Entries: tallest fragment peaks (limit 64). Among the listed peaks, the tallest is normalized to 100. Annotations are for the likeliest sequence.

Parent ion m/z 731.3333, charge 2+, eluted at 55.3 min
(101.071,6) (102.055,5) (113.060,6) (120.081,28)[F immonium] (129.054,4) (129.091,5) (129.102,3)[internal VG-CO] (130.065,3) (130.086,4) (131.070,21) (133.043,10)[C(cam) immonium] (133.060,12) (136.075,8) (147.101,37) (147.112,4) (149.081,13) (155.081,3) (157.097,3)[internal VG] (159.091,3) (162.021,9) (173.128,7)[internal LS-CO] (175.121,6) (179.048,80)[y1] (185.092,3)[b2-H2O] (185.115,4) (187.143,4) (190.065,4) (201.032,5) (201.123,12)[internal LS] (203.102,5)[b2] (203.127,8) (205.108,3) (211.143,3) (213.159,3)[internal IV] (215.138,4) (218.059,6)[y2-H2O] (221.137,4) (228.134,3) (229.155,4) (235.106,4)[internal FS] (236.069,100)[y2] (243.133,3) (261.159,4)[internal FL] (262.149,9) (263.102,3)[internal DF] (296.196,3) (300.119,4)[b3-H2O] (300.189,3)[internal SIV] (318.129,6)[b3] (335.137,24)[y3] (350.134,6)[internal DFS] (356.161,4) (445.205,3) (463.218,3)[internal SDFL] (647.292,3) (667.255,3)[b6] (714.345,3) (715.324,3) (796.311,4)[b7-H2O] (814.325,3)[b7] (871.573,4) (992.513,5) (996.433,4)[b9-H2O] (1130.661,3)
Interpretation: TTDFSDFLSIVGC(+57.02)
Assignment confidence: confident
Could also be: none
Theoretical neutral mass: 1460.6493 Da
Precursor error: +1.8 ppm
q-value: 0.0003
Protein match: Cysteine and histidine-rich domain-containing protein 1 (CHORDC1, Q9UHD1)
Residues: 47-59
Specificity: one end was not made by the enzyme
Residues the ladder does not order: F4-D6, L8-I10

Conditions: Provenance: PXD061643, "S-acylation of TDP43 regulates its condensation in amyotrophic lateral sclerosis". Organism of origin: Homo sapiens. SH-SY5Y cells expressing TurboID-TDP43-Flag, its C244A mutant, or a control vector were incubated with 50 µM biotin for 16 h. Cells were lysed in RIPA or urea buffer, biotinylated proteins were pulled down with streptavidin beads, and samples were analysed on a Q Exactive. Experimental condition: strain: SH-SY5Y; material: cells; genotype: TurboID-TDP43 C244A mutant; extract: streptavidin pull-down. The protease used was trypsin. Peptides were fragmented with HCD and the spectra were recorded on Q Exactive.